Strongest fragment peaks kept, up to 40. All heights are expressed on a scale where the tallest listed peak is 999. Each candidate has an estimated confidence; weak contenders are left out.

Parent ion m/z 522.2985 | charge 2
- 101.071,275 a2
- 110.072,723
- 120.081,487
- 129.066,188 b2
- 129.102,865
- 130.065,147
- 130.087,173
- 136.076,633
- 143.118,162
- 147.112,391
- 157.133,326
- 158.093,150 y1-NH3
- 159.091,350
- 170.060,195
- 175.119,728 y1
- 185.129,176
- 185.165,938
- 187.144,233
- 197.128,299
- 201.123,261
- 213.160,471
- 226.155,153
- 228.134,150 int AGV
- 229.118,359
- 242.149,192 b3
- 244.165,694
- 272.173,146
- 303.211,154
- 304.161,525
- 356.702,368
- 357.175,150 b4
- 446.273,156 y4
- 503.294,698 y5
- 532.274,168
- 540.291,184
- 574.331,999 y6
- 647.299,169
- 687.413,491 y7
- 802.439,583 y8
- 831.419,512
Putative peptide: GALDLAGVATR
P(correct): 0.99
Order not fixed by the main ion series: G1-A2, V8-T10

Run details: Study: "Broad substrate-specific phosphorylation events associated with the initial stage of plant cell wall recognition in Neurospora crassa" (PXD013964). The biological material was derived from Neurospora crassa. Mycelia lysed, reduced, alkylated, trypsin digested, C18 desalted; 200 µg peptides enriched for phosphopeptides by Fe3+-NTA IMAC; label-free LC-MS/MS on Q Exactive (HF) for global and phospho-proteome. The sample: strain: FGSC 2489; genotype: wild type; medium: Vogel's salts, pre-grown on 2% sucrose; treatment: glucomannodextrins; dose: 2 mM; time: 2 minute. Digestion was done with trypsin.